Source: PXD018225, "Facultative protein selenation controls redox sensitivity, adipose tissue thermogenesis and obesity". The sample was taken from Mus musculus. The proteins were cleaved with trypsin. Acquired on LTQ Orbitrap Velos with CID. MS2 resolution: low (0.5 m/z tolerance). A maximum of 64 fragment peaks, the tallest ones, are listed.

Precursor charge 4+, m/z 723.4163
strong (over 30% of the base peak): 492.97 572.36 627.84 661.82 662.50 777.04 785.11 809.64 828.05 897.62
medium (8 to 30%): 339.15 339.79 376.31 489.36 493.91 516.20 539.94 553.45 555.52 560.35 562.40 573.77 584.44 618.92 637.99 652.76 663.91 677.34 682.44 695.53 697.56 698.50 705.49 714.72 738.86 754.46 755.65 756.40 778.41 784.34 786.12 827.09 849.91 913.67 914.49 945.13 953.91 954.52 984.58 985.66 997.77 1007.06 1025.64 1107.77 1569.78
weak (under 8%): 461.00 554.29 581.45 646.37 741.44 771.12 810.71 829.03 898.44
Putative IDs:
1) (tmt)-QILLGPNTGLSGGMPGALPPLPGK(tmt)M(ox) [very likely]
Mods: a TMT 6/10/11-plex tag on the N-terminus, a TMT 6/10/11-plex tag on K24 and oxidation on M25
Chemical formula: C124[13C]8H222N30[15N]2O35S2
Monoisotopic mass: 2889.6226 Da
Precursor error: +4.7 ppm
Bonds covered: 10 of 24
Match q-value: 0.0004
Peaks accounted for:
| m/z | ion |
|---|---|
| 677.34 | y4 |
| 339.15 | y4++ |
| 984.58 | y7 |
| 492.97 | y7++ |
| 661.82 | y11++ |
| 756.40 | y13++ |
| 784.34 | y14++ |
| 828.05 | y15++ |
| 584.44 | b3 |
| 697.56 | b4 |
| 754.46 | b5 |
| 785.11 | b14++ |
| 897.62 | b17++ |
| 953.91 | b18++ |
| 1107.77 | b21++ |
| 945.13 | b18-H2O++ |
| 562.40 | y3-H2O or b9++ |
| 698.50 | b4 iso1 |
| 985.66 | y7 iso1 |